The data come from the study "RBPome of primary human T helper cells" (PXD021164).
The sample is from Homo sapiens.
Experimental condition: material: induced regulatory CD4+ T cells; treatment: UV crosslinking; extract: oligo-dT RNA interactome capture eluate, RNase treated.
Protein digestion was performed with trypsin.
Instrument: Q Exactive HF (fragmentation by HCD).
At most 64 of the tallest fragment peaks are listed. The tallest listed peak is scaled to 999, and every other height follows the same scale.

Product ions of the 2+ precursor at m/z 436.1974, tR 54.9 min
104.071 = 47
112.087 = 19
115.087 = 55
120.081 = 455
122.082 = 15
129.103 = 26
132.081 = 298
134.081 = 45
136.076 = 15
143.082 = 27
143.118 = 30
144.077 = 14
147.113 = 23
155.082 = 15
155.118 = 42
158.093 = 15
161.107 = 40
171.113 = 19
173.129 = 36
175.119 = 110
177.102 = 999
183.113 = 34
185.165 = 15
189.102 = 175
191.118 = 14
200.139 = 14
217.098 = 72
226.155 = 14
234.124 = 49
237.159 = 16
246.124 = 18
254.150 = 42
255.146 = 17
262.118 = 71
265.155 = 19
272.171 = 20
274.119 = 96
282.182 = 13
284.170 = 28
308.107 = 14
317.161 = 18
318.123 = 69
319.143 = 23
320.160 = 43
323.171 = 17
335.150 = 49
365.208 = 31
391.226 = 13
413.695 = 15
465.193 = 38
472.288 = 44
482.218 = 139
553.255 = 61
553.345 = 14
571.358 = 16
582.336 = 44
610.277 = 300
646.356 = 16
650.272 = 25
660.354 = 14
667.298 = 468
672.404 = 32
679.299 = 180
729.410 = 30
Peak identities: 112.09 is imm. R-17; 120.08 is imm. F; 158.09 is y1-17; 175.12 is y1; 177.10 is a1; 234.12 is a2; 262.12 is b2; 308.11 is FC[Carbamidomethyl] internal; 318.12 is y2-17; 319.14 is b3; 335.15 is y2; 465.19 is y3-17; 482.22 is y3; 553.26 is y4; 610.28 is y5; 650.27 is y6-17; 667.30 is y6
Candidate: [Carbamidomethyl]-FGGAFC[Carbamidomethyl]R (high)
Modified residues: carbamidomethylation on the N-terminus and carbamidomethylation on C6
Monoisotopic mass: 870.3807 Da
Precursor mass error: -0.5 ppm
Bonds covered: 6 of 6
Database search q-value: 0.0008
Protein: Transcriptional regulator protein Pur-beta (PURB, Q96QR8)
Residues: 268-274
Observed mass: 870.380 Da
Stretches of unproven order: none